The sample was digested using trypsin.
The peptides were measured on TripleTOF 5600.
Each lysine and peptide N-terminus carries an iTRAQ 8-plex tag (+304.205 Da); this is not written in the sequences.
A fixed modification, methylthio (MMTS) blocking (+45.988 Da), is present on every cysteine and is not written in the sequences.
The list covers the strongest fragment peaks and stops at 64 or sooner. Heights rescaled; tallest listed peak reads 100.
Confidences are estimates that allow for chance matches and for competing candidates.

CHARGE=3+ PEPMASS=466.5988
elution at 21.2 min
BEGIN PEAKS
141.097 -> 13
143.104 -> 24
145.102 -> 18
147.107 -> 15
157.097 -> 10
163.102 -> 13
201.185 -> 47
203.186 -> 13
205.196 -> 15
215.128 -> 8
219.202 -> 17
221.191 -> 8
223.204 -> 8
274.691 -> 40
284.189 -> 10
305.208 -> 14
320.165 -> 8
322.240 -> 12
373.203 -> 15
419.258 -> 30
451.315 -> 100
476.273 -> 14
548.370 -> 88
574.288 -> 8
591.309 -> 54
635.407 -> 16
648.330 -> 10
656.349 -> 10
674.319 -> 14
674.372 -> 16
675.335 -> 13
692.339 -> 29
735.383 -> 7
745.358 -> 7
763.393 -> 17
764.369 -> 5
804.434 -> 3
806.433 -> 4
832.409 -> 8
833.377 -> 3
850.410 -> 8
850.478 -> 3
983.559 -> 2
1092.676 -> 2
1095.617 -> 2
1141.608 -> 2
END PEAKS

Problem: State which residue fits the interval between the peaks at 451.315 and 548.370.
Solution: Observed difference: 97.055. Matching residue: proline (P). Residue mass: 97.053.

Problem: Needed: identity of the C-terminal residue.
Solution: K = lysine.

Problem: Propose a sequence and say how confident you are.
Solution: NGDTASPK
Probability: 99%
Not ruled out: none found

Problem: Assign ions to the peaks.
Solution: {"274.691": "y2++", "419.258": "b1", "451.315": "y1", "476.273": "b2", "548.370": "y2", "574.288": "b3-NH3", "591.309": "b3", "635.407": "y3", "675.335": "b4-NH3", "692.339": "b4", "763.393": "b5", "832.409": "b6-H2O", "850.410": "b6"}